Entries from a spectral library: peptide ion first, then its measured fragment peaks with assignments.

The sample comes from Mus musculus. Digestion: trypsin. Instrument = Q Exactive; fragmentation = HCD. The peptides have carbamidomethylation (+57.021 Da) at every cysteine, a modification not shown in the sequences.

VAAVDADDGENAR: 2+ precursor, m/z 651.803
92.003 | 11
92.164 | 25
92.170 | 26
101.071 | 12
104.053 | 16
115.088 | 17
126.055 | 11
129.103 | 41
143.118 | 62 "a2"
165.101 | 14
171.113 | 100 "b2"
175.120 | 67 "y1"
182.539 | 10
185.092 | 19
189.089 | 13
197.129 | 19
210.298 | 12
225.603 | 11
226.156 | 26
242.151 | 83 "b3"
320.510 | 11
389.147 | 14
404.017 | 13
416.261 | 15
499.278 | 41
508.359 | 13
542.794 | 38
546.260 | 27 "y5"
612.460 | 13
642.350 | 21
643.362 | 27
661.292 | 18 "y6"
720.383 | 12
776.318 | 17 "y7"
847.352 | 45 "y8"
962.388 | 83 "y9"
1061.441 | 32 "y10"
1132.482 | 30 "y11"
Reliability: 0.99

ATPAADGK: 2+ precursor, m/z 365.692
60.045 | 5
60.056 | 12
70.066 | 42 "imm(P)"
72.081 | 100
74.061 | 11 "imm(T)"
75.056 | 12
83.061 | 7
84.045 | 14
84.081 | 46 "imm(K-NH3)"
86.097 | 9
87.056 | 5
88.040 | 6 "imm(D)"
92.166 | 5
100.076 | 14
101.071 | 29
101.108 | 5 "imm(K)"
102.055 | 10
110.060 | 5
110.072 | 8
112.087 | 4
127.087 | 8
129.066 | 22
129.103 | 52 "y1-H2O"
130.087 | 16 "y1-NH3"
131.082 | 10
136.076 | 5
141.066 | 7
141.103 | 8
145.098 | 26 "a2"
147.113 | 27 "y1"
152.071 | 7
155.082 | 7 "b2-H2O"
158.093 | 7
159.076 | 10
169.061 | 11
169.098 | 9
173.093 | 23 "b2"
175.119 | 13
186.088 | 10
201.124 | 22
204.135 | 22 "y2"
223.156 | 6
227.103 | 5
229.119 | 9
240.135 | 8 "int. PAA"
251.150 | 13
257.161 | 5
258.145 | 10
275.173 | 6
279.649 | 45 "y6^2"
303.179 | 8
338.807 | 7
355.162 | 10 "int. PAAD"
373.209 | 21
390.201 | 7 "y4"
418.205 | 4
443.265 | 8
461.237 | 11 "y5"
501.306 | 12
546.329 | 9
558.289 | 22 "y6"
574.295 | 7
601.332 | 4
630.349 | 10
Reliability: 0.98